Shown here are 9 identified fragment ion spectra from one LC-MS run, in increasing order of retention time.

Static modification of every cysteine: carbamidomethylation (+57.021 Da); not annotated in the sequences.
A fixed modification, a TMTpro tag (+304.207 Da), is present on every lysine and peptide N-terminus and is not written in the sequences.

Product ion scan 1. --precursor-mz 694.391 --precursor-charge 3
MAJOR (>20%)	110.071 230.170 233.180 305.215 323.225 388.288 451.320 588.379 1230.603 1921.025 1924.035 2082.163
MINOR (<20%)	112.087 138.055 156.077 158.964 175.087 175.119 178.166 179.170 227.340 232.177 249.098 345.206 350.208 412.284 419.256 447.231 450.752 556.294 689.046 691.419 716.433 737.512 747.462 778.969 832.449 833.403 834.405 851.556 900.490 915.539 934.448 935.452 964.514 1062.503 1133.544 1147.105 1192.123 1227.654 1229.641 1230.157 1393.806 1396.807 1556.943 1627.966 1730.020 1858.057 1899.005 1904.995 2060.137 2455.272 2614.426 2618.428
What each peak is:
175.119  y1 +R
447.231  y4 +QGS
833.403  y8
934.448  y9 +T
1062.503  y10 +Q
1133.544  y11 +A
1230.603  y12 +P
419.256  b1 +N
851.556  b2 +K
112.087  R-NH3 immonium
305.215  intact tag
834.405  y8 isotope
Match: NKPAQTSGLEQGSR
Est. probability: 90%
Not ruled out: -
Cleavages seen: 8 of 13
Species: Rattus norvegicus

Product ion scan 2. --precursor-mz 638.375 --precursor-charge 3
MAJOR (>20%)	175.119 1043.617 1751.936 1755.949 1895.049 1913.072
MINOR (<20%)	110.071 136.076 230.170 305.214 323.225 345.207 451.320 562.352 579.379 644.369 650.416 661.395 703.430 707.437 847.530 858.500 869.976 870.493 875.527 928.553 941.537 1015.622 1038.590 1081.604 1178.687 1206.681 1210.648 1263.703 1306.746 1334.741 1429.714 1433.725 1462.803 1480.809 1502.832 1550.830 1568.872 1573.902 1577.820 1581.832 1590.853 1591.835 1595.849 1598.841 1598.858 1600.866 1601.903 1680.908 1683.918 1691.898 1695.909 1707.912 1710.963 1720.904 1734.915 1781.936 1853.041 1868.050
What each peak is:
451.320  y1 +K
579.379  y2 +Q
650.416  y3 +A
707.437  y4 +G
870.493  y5 +Y
941.537  y6 +A
1038.590  y7 +P
661.395  b3 +RAE
875.527  b5 +IT
1043.617  b7 +PA
1206.681  b8 +Y
1263.703  b9 +G
1334.741  b10 +A
1462.803  b11 +Q
562.352  y2-NH3
644.369  b3-NH3
858.500  b5-NH3
847.530  a5
1015.622  a7
1178.687  a8
1306.746  a10
136.076  Y immonium
305.214  intact tag
Match: RAEITPAYGAQK
Est. probability: 99%
Not ruled out: -
Cleavages seen: 8 of 11
Species: Rattus norvegicus

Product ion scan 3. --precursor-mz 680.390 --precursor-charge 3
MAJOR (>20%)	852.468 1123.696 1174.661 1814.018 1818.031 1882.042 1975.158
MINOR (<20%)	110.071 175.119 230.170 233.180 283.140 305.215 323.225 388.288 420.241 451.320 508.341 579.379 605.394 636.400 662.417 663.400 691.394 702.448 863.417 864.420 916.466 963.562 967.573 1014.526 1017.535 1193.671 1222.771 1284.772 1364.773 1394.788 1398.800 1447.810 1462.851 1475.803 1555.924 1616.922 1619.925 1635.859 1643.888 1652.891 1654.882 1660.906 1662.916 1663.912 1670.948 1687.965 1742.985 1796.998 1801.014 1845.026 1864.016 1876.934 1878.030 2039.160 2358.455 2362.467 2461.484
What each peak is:
175.119  y1 +R
916.466  y9
1619.925  y13
420.241  b1 +D
691.394  b4 +TGI
1123.696  b5 +K
1462.851  b9
852.468  y9-CH4SO
1284.772  y10-CH4SO
1555.924  y13-CH4SO
1616.922  b11-CH4SO
1662.916  b11-H2O
1687.965  b12-CH4SO
663.400  a4
2039.160  prec
305.215  intact tag
1663.912  b11-H2O isotope
Match: DTGIKPANGM(+15.99)AAIR
Est. probability: 90%
Not ruled out: -
Cleavages seen: 5 of 13
Species: Rattus norvegicus

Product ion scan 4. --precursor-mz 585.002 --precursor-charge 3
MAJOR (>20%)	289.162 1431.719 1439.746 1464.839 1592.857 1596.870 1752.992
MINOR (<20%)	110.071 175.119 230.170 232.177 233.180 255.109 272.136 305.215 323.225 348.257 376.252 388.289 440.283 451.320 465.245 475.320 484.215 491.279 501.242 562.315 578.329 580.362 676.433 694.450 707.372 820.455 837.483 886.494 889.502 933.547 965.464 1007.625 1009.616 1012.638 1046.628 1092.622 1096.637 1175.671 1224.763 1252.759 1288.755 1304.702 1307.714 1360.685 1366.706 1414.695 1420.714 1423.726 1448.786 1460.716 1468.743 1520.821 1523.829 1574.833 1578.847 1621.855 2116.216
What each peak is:
175.119  y1 +R
289.162  y2 +N
501.242  y4 +PD
933.547  y5 +K
1046.628  y6 +L
1175.671  y7 +E
1288.755  y8 +L
465.245  b1 +C
578.329  b2 +L
707.372  b3 +E
820.455  b4 +L
1252.759  b5 +K
1464.839  b7 +PD
272.136  y2-NH3
484.215  y4-NH3
1224.763  a5
1752.992  prec
305.215  intact tag
Match: CLELKPDNR
Est. probability: 99%
Not ruled out: -
Cleavages seen: 7 of 8
Species: Rattus norvegicus

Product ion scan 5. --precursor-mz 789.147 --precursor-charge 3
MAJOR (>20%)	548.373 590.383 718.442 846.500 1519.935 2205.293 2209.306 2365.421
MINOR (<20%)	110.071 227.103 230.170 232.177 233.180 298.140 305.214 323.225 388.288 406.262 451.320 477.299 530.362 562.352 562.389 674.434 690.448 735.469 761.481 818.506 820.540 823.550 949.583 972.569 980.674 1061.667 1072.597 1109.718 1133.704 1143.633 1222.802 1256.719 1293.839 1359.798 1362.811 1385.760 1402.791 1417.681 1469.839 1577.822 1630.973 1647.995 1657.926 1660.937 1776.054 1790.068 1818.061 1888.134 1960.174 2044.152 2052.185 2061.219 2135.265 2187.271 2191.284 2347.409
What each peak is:
451.320  y1 +K
548.373  y2 +P
980.674  y3 +K
1109.718  y4 +E
1222.802  y5 +I
1293.839  y6 +A
1519.935  y8 +PE
1647.995  y9 +Q
1776.054  y10 +Q
1960.174  y12 +AL
406.262  b1 +T
477.299  b2 +A
590.383  b3 +L
718.442  b4 +Q
846.500  b5 +Q
1072.597  b7 +PE
1143.633  b8 +A
1256.719  b9 +I
1385.760  b10 +E
1818.061  b11 +K
530.362  y2-H2O
1630.973  y9-NH3
562.389  a3
690.448  a4
818.506  a5
1790.068  a11
2365.421  prec
227.103  internal PE
298.140  internal PEA
562.352  internal EK
972.569  internal PEAIEK
305.214  intact tag
Match: TALQQPEAIEKPK
Est. probability: 99%
Not ruled out: -
Cleavages seen: 11 of 12
Species: Rattus norvegicus

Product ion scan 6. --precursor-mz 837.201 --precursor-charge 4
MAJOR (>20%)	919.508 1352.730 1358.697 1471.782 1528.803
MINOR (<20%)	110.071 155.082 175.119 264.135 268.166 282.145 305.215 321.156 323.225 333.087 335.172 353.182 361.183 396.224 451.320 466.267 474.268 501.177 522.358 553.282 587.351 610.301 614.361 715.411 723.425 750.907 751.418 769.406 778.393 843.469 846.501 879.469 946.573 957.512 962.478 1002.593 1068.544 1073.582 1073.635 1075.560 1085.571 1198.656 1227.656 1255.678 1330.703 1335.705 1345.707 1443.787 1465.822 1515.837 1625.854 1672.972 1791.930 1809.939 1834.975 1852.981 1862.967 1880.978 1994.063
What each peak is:
175.119  y1 +R
361.183  y3 +GE
474.268  y4 +L
587.351  y5 +L
715.411  y6 +Q
843.469  y7 +Q
957.512  y8 +N
1085.571  y9 +Q
1198.656  y10 +L
1255.678  y11 +G
1352.730  y12 +P
1465.822  y13 +I
614.361  b3 +ATH
751.418  b4 +H
919.508  b6 +PA
1073.582  b8 +PG
1227.656  b10 +PG
1358.697  b11 +M
1471.782  b12 +L
1528.803  b13 +G
1625.854  b14 +P
1809.939  b16 +PS
1880.978  b17 +A
1994.063  b18 +I
1068.544  y9-NH3
1335.705  y12-NH3
1791.930  b16-H2O
1862.967  b17-H2O
723.425  a4
1330.703  a11
1443.787  a12
1852.981  a17
155.082  internal PG
264.135  internal PPS-H2O
268.166  internal LGP
282.145  internal PPS
353.182  internal PPSA
396.224  internal PGLQ
466.267  internal PPSAI
553.282  internal PGPGML
110.071  H immonium
305.215  intact tag
Match: ATHHPAPGPGMLGPPSAIPGLQNQQLLGER
Est. probability: 99%
Not ruled out: -
Cleavages seen: 22 of 29
Species: Rattus norvegicus

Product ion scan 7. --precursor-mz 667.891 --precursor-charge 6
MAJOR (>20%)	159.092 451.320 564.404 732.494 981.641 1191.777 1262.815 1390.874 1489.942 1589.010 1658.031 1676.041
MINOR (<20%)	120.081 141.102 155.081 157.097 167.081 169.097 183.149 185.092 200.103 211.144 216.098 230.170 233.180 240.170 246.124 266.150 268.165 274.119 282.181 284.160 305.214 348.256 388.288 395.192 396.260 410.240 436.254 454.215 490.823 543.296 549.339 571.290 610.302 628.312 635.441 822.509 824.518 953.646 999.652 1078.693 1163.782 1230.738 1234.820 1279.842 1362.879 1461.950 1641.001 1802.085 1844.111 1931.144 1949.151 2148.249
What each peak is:
451.320  y1 +K
564.404  y2 +I
635.441  y3 +A
732.494  y4 +P
999.652  y7 +GPI
436.254  b1 +M
549.339  b2 +L
981.641  b3 +K
1078.693  b4 +P
1191.777  b5 +L
1262.815  b6 +A
1390.874  b7 +Q
1489.942  b8 +V
1589.010  b9 +V
1676.041  b10 +S
1949.151  b12 +WS
2148.249  b14 +QA
1658.031  b10-H2O
1844.111  b11-H2O
1931.144  b12-H2O
953.646  a3
1163.782  a5
1234.820  a6
1362.879  a7
1461.950  a8
141.102  internal PA-CO
155.081  internal GP
157.097  internal GV
167.081  internal PS-H2O
169.097  internal PA
183.149  internal PL-CO
185.092  internal PS
200.103  internal AQ
211.144  internal PL
216.098  internal SQ
246.124  internal SW-CO
266.150  internal PSV-H2O
268.165  internal GPI
274.119  internal SW
282.181  internal PLA
284.160  internal PSV
410.240  internal PLAQ
571.290  internal PSVMGV
159.092  W immonium
305.214  intact tag
Match: MLKPLAQVVSWSQAGVEPSVMGVGPIPAIK
Est. probability: 99%
Not ruled out: -
Cleavages seen: 17 of 29

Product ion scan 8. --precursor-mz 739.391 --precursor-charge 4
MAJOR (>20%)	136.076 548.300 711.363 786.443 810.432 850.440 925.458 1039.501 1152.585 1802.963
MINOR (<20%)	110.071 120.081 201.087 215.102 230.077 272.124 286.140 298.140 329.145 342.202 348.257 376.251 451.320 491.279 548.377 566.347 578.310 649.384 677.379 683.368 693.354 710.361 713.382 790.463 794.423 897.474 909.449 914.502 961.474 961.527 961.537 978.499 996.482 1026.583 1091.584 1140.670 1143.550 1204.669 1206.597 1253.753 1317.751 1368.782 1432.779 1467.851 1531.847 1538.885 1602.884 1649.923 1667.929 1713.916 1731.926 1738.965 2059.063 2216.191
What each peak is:
451.320  y1 +K
566.347  y2 +D
713.382  y3 +M(+15.99)
850.440  y4 +H
978.499  y5 +Q
1091.584  y6 +L
1204.669  y7 +L
1317.751  y8 +L
1432.779  y9 +D
1531.847  y10 +V
1602.884  y11 +A
1731.926  y12 +E
1802.963  y13 +A
376.251  b1 +A
491.279  b2 +D
548.300  b3 +G
711.363  b4 +Y
810.432  b5 +V
925.458  b6 +D
1039.501  b7 +N
1152.585  b8 +L
649.384  y3-CH4SO
786.443  y4-CH4SO
914.502  y5-CH4SO
961.474  y5-NH3
1140.670  y7-CH4SO
1253.753  y8-CH4SO
1368.782  y9-CH4SO
1467.851  y10-CH4SO
1538.885  y11-CH4SO
1667.929  y12-CH4SO
1713.916  y12-H2O
1738.965  y13-CH4SO
693.354  b4-H2O
1206.597  b9-NH3
348.257  a1
683.368  a4
201.087  internal AE
215.102  internal VD
230.077  internal DN
272.124  internal AEA
286.140  internal AVD
329.145  internal VDN
342.202  internal DLL
110.071  H immonium
136.076  Y immonium
Match: ADGYVDNLAEAVDLLLQHM(+15.99)DK
Est. probability: 99%
Not ruled out: -
Cleavages seen: 20 of 20

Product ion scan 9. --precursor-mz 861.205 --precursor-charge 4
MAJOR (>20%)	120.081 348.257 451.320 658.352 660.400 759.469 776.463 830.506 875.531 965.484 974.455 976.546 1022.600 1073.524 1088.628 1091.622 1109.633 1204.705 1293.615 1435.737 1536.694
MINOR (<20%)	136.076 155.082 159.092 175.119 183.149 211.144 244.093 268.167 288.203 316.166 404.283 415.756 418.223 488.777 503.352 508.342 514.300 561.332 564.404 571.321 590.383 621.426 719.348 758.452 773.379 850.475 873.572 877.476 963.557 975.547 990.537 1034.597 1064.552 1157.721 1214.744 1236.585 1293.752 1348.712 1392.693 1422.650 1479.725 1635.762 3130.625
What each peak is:
175.119  y1 +R
288.203  y2 +L
514.300  y4 +PE
571.321  y5 +G
658.352  y6 +S
773.379  y7 +D
974.455  y9 +NS
1073.524  y10 +V
1236.585  y11 +Y
1293.615  y12 +G
1422.650  y13 +E
1536.694  y14 +N
1635.762  y15 +V
404.283  b1 +V
503.352  b2 +V
590.383  b3 +S
776.463  b4 +W
875.531  b5 +V
1022.600  b6 +F
1109.633  b7 +S
1293.752  b9 +IA
758.452  b4-H2O
1091.622  b7-H2O
1204.705  b8-H2O
155.082  internal GP
183.149  internal PI-CO
211.144  internal PI
244.093  internal NE
268.167  internal GPI
120.081  F immonium
136.076  Y immonium
159.092  W immonium
Match: VVSWVFSIAVFGPIVNEGYVNSDSGPELR
Est. probability: 99%
Not ruled out: -
Cleavages seen: 21 of 28
Probably co-isolated: NGFLNLALPFFGFSEPLAAPR [z=3] - b5 850.475, b6 963.557, b7 1034.597, y13 1435.737

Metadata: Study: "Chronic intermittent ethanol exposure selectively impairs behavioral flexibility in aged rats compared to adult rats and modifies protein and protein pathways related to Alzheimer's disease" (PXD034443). organism=Rattus norvegicus. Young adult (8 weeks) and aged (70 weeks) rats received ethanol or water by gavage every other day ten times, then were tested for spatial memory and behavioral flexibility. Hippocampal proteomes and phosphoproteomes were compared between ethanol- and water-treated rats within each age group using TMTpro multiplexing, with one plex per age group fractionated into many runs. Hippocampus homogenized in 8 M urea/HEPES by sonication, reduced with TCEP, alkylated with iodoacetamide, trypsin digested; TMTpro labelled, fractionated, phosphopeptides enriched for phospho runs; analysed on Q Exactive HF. Experimental condition: material: hippocampus; time: aged (70 weeks old at start); tmt mix: ethanol gavage and water gavage rats; fraction: 6. The proteins underwent trypsin digestion. Instrument for these spectra: Q Exactive HF.